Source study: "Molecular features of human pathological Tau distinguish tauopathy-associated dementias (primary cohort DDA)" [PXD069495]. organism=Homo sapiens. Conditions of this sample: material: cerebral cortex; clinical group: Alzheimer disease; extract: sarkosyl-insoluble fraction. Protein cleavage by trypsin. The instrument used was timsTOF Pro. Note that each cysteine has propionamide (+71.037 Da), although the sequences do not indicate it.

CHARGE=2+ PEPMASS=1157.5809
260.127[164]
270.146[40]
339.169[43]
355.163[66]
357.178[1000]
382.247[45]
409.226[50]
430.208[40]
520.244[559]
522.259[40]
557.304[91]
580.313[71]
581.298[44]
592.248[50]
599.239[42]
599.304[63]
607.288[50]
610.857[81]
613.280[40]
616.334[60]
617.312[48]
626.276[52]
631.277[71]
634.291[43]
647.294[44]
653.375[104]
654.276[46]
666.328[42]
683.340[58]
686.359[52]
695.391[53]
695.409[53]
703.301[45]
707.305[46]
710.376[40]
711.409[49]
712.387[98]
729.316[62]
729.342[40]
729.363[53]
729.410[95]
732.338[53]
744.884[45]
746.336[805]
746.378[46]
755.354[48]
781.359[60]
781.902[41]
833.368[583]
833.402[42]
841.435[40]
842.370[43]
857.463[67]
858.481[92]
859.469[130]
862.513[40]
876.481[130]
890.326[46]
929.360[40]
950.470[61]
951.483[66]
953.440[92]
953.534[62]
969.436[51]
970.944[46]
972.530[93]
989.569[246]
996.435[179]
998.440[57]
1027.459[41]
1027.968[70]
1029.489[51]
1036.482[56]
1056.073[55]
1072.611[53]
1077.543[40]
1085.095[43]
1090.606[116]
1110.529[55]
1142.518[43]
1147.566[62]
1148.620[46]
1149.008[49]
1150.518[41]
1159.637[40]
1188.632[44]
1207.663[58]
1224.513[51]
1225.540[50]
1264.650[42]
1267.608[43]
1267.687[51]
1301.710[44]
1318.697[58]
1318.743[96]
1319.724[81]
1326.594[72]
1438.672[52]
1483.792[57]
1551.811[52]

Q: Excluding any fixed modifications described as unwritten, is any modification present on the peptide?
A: No, none to report.

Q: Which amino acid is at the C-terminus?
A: Serine (S).

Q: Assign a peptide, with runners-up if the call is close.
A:
  STLINSLFLTDLYSPEYPGPS [99%]

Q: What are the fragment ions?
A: 260.127 y3, 339.169 y4-H2O, 357.178 y4, 520.244 y5, 599.304 b6-NH3, 616.334 b6, 631.277 y6-H2O, 711.409 b7-H2O, 712.387 b7-NH3, 729.410 b7, 746.336 y7, 833.368 y8, 858.481 b8-H2O, 859.469 b8-NH3, 876.481 b8, 972.530 b9-NH3, 989.569 b9, 996.435 y9, 1072.611 b10-H2O, 1090.606 b10, 1188.632 b11-NH3, 1301.710 b12-NH3, 1318.743 b12, 1438.672 y13, 1551.811 b14-NH3

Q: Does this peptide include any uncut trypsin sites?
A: Count: 0.

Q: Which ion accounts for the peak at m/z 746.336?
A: The m/z 746.336 peak is y7, meaning the last 7 residues (PEYPGPS), charge 1+.

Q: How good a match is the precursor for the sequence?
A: Calculated m/z: 1157.5781; error: +2.4 ppm.

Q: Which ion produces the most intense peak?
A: Assignment for m/z 357.178: y4, i.e. the last 4 residues (PGPS), charge 1+.